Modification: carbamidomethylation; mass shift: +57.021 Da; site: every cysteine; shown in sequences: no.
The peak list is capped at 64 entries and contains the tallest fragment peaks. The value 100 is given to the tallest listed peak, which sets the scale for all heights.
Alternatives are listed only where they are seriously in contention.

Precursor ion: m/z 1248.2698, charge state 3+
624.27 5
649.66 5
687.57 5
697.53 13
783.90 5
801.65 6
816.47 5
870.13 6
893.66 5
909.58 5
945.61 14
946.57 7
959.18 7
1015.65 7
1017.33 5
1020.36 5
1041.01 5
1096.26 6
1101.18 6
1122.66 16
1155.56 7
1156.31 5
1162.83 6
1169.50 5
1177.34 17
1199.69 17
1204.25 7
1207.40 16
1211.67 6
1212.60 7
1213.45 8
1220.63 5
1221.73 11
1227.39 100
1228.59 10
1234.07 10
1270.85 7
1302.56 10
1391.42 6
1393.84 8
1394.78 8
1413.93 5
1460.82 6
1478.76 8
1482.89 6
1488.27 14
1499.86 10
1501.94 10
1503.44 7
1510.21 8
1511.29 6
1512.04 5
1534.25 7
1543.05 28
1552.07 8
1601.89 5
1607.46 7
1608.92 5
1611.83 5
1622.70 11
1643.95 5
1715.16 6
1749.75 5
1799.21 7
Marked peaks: 1177.34 [y30+++], 1199.69 [b31+++], 1122.66 [y19++ or b10-H2O], 1207.40 [y10], 945.61 [y8], 697.53 [y12++], 1622.70 [y14], 1302.56 [y22++], 1499.86 [b13], 1393.84 [y12], 1394.78 [y12 isotope], 1204.25 [b21++], 959.18 [y16++], 1799.21 [b31++], 946.57 [y8 isotope], 1015.65 [y17++], 687.57 [y6], 816.47 [y7]
Peptide matches:
* TINEAIQELKDEDTLLFM(ox)NDGEFDEETARLVK	0.90
Mods: oxidation on M18 | Mass error: -1.5 ppm | Matched intensity: 31% | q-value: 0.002 | Source protein: HTH-type transcriptional regulator ImmR (immR, P96631) | Order not fixed by the main ion series: T1-I2, N3-K10, D11-D13, T14-L15, F17-M18, N19-D20, F23-D24, T27-V31

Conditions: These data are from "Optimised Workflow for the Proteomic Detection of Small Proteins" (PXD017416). Source species: Bacillus subtilis subsp. subtilis str. 168. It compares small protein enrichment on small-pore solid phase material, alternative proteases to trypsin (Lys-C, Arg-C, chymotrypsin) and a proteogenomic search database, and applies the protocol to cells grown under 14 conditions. Recorded for this sample: strain: 168 trp+; material: cells (intracellular proteins); extract: Lys-C digest; method: LTQ Orbitrap Elite, CID. Proteolysis: trypsin. Method used for fragmentation: CID. MS2 resolution: low (0.5 m/z tolerance).